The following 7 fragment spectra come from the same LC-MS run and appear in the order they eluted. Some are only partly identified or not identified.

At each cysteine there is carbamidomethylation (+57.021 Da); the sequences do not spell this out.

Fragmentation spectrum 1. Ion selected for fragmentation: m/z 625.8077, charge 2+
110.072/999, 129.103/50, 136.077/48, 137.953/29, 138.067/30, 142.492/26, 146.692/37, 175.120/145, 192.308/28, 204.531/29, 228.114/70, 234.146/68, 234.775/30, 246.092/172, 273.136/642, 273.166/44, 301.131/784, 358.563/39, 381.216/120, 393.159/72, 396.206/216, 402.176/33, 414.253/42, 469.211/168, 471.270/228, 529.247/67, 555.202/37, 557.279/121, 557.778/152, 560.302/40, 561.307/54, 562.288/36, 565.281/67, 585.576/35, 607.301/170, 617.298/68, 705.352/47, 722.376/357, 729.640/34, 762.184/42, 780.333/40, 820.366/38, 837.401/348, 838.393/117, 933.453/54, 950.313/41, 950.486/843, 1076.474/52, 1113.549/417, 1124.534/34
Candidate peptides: {"HYLDNHGPAAR": "99%"}
Fragment assignments: [(110.072, "H immonium"), (950.486, "y9"), (301.131, "b2"), (273.136, "a2"), (1113.549, "y10"), (722.376, "y7"), (837.401, "y8"), (471.270, "y5"), (396.206, "b3-H2O"), (557.778, "y10++ M+1"), (175.120, "y1"), (557.279, "y10++"), (617.298, "p-NH3++"), (529.247, "b4"), (933.453, "y9-NH3"), (136.077, "Y immonium"), (705.352, "y7-NH3"), (414.253, "y4"), (820.366, "y8-NH3")]

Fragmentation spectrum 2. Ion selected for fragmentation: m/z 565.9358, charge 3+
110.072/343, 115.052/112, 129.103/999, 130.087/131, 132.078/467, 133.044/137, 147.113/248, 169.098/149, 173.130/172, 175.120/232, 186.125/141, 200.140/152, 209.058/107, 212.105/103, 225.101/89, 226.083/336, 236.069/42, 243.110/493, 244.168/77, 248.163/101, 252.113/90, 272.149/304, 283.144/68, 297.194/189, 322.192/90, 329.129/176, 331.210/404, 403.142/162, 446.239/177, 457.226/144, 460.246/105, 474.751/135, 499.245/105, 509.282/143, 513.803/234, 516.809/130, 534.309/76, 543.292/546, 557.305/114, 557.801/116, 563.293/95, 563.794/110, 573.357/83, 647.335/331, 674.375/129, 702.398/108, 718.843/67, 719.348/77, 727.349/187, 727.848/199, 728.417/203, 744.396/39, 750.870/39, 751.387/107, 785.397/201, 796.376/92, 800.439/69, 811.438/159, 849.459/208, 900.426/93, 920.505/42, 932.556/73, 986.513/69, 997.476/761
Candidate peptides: {"NQCPAKPDGGGAPN(deam)GVR": "99%"}
Fragment assignments: [(997.476, "y11"), (543.292, "y5"), (243.110, "b2"), (331.210, "y3"), (226.083, "b2-NH3"), (647.335, "y14++"), (272.149, "y5++"), (175.120, "y1"), (785.397, "y9"), (727.848, "y15++ M+1"), (297.194, "int. PAK"), (727.349, "y15++"), (446.239, "y4"), (329.129, "int. CPA"), (403.142, "b3"), (200.140, "int. AK"), (169.098, "int. PA"), (457.226, "int. CPAK"), (133.044, "C(cam) immonium"), (115.052, "int. GG"), (563.794, "y12++ M+1"), (499.245, "y11++"), (563.293, "y12++"), (900.426, "y10"), (796.376, "b7"), (225.101, "b2-H2O"), (719.348, "y15-NH3++ M+1"), (283.144, "int. GGAP"), (718.843, "y15-NH3++")]

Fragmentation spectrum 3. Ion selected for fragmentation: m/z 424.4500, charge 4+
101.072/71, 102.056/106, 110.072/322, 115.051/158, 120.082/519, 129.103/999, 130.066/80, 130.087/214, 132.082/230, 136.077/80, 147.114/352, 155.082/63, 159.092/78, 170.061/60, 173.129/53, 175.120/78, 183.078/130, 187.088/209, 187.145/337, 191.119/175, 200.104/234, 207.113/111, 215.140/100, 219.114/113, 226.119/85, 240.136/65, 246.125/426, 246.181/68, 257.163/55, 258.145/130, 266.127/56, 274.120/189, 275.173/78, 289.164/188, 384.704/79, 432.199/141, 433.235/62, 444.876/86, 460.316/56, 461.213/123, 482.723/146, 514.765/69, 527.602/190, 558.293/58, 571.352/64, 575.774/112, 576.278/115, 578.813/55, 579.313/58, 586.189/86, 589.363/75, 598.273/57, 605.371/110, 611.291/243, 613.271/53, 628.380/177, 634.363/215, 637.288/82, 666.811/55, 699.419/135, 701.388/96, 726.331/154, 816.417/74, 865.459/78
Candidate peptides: {"SWAQASVTHGAHGDGGR isolated at M+1": "60%", "SWAQ(deam)ASVTHGAHGDGGR": "25%"}
Either deamidation, or the instrument picked a heavier isotope.
Fragment assignments, assuming the first: [(246.125, "a2"), (110.072, "H immonium"), (611.291, "y13++"), (274.120, "b2"), (289.164, "y3"), (726.331, "y8"), (482.723, "y10++"), (432.199, "y9++"), (258.145, "int. ASV"), (461.213, "y5"), (576.278, "y12++ M+1"), (575.774, "y12++"), (637.288, "b13-NH3++"), (159.092, "W immonium"), (175.120, "y1"), (101.072, "Q immonium"), (240.136, "int. ASV-H2O"), (598.273, "y6"), (266.127, "int. HGA"), (666.811, "y14-NH3++"), (613.271, "b6-H2O")]

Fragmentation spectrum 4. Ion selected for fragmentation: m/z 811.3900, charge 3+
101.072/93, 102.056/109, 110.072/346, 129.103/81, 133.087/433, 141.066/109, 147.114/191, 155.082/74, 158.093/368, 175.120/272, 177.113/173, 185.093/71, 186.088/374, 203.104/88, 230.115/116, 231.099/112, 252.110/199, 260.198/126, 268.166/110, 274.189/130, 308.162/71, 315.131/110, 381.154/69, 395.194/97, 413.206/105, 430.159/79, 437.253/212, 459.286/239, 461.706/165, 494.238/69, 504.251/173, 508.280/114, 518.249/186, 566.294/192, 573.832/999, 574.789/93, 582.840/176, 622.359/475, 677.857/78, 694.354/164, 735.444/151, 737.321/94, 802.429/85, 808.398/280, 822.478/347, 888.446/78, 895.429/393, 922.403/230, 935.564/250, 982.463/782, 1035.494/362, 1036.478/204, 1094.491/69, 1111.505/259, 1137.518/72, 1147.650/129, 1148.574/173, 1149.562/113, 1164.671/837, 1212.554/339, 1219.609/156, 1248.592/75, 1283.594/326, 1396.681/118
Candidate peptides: {"NAEDVQHQILATESSNQEYVR isolated at M+1": "90%"}
Fragment assignments: [(982.463, "y8"), (895.429, "y7"), (186.088, "b2"), (158.093, "a2"), (1035.494, "b9"), (110.072, "H immonium"), (1212.554, "y10"), (1283.594, "y11"), (808.398, "y6"), (175.120, "y1"), (1111.505, "y9"), (922.403, "b8"), (437.253, "y3"), (566.294, "y4"), (518.249, "b9++"), (1148.574, "b10"), (461.706, "b8++"), (694.354, "y5"), (1219.609, "b11"), (274.189, "y2"), (1396.681, "y12"), (231.099, "int. TE"), (315.131, "b3"), (102.056, "E immonium"), (101.072, "Q immonium"), (574.789, "b10++"), (203.104, "int. TE-CO"), (430.159, "b4"), (1094.491, "y9-NH3")]

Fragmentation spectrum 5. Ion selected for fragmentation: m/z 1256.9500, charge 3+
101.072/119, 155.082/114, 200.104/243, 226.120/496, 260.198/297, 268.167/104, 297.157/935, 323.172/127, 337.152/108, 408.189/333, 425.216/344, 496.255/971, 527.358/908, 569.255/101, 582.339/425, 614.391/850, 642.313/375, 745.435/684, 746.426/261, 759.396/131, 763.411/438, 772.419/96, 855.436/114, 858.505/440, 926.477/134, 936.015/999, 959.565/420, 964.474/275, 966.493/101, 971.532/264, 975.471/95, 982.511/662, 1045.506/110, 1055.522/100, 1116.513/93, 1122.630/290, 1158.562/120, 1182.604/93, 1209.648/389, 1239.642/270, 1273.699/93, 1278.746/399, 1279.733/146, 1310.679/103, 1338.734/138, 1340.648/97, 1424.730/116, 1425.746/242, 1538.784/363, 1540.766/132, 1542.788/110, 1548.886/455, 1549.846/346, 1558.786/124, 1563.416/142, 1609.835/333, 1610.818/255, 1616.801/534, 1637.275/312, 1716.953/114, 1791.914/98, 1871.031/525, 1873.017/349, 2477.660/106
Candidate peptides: {"AQPGAAPGIYQQSAEASSSQGTAANSQSYTIMSPAVLK isolated at M+1": "85%"}
Fragment assignments: [(496.255, "b6"), (297.157, "b3"), (527.358, "y5"), (614.391, "y6"), (745.435, "y7"), (226.120, "int. QP"), (858.505, "y8"), (763.411, "b9"), (959.565, "y9"), (1209.648, "y11"), (1538.784, "y14"), (425.216, "b5"), (1609.835, "y15"), (408.189, "b5-NH3"), (260.198, "y2"), (1122.630, "y10"), (200.104, "b2"), (926.477, "b10"), (1540.766, "b16"), (101.072, "Q immonium"), (1424.730, "y13"), (155.082, "int. PG"), (337.152, "b4-NH3"), (268.167, "int. PGI"), (1340.648, "b14"), (1182.604, "b12")]

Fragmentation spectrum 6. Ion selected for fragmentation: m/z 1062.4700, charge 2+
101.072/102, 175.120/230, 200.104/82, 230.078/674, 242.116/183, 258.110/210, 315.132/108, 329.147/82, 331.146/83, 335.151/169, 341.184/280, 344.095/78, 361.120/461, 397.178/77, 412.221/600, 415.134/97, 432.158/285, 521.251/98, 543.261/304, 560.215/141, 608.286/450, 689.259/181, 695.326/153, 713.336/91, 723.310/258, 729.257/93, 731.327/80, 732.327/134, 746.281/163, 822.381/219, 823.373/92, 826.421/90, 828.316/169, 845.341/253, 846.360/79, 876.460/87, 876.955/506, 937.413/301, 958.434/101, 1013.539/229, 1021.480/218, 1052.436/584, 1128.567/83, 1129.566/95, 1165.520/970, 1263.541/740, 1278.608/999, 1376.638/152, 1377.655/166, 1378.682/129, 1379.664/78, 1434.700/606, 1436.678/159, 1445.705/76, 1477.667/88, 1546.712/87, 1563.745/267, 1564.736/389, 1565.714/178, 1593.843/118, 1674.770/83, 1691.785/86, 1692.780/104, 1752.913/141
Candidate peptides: {"DNMAQEGVILDDVDSSVCR isolated at M+1": "90%"}
Fragment assignments: [(1278.608, "y11"), (1165.520, "y10"), (230.078, "b2"), (1434.700, "y13"), (1052.436, "y9"), (361.120, "b3"), (608.286, "y5"), (1564.736, "y14 M+1"), (937.413, "y8"), (432.158, "b4"), (1563.745, "y14"), (723.310, "y6"), (845.341, "b8"), (175.120, "y1"), (822.381, "y7"), (258.110, "int. QE"), (689.259, "b6"), (335.151, "y2"), (828.316, "b8-NH3"), (746.281, "b7"), (560.215, "b5"), (315.132, "int. QEG"), (1692.780, "y15 M+1"), (101.072, "Q immonium"), (958.434, "b9"), (521.251, "y4"), (415.134, "b4-NH3"), (729.257, "b7-NH3"), (1546.712, "y14-NH3"), (1691.785, "y15"), (331.146, "int. MAQ"), (1674.770, "y15-NH3"), (329.147, "int. AQE"), (200.104, "int. AQ"), (344.095, "b3-NH3")]

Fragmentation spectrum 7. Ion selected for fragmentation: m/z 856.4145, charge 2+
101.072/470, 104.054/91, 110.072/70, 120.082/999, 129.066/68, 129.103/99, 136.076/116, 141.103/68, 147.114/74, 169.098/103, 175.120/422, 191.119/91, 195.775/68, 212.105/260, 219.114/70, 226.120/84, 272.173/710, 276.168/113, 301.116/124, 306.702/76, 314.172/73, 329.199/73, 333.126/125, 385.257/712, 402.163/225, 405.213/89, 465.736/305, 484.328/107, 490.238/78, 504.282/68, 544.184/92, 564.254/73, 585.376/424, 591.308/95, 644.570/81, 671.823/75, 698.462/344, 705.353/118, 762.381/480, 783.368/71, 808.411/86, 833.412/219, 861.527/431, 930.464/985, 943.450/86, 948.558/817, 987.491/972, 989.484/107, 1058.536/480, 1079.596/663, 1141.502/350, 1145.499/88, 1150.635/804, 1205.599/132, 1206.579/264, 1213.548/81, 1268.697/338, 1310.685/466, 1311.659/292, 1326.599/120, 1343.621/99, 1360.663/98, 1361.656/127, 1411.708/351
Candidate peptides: {"GDQTCAMSYLTVLPR": "99%"}
Fragment assignments: [(948.558, "y8"), (1150.635, "y10"), (385.257, "y3"), (272.173, "y2"), (1079.596, "y9"), (101.072, "Q immonium"), (861.527, "y7"), (585.376, "y5"), (175.120, "y1"), (1411.708, "y12"), (698.462, "y6"), (402.163, "b4"), (333.126, "int. TCA"), (301.116, "b3"), (136.076, "Y immonium"), (484.328, "y4"), (544.184, "b5-H2O"), (104.054, "M immonium")]

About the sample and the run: Material from Homo sapiens was analysed. Recorded for this sample: material: cell line. The peptides come from proteins digested with trypsin. Note that fragmentation was by HCD.